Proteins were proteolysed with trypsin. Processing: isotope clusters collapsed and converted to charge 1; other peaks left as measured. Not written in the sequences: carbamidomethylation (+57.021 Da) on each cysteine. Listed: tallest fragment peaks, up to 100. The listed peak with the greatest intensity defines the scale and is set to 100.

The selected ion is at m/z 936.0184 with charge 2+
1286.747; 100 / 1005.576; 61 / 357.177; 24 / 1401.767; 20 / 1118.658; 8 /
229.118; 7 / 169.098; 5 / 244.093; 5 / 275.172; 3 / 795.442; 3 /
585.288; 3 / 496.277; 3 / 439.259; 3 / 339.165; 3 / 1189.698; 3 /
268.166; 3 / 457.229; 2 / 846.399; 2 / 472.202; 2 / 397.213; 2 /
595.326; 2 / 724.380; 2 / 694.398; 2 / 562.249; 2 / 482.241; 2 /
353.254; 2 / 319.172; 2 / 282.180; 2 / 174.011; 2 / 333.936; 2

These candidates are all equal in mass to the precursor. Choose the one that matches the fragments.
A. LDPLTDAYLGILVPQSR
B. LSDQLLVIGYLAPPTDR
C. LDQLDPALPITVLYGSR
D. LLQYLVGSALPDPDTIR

C, namely LDQLDPALPITVLYGSR.

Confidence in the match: very high, 99%
Explained peaks:
1286.747	y12
1005.576	y9
357.177	b3
1401.767	y13
1118.658	y10
229.118	b2
169.098	internal PA
244.093	internal DQ
795.442	y7
585.288	b5
339.165	b3-H2O
1189.698	y11
472.202	internal DQLD
595.326	y5
694.398	y6
482.241	y4
319.172	y3
282.180	internal PAL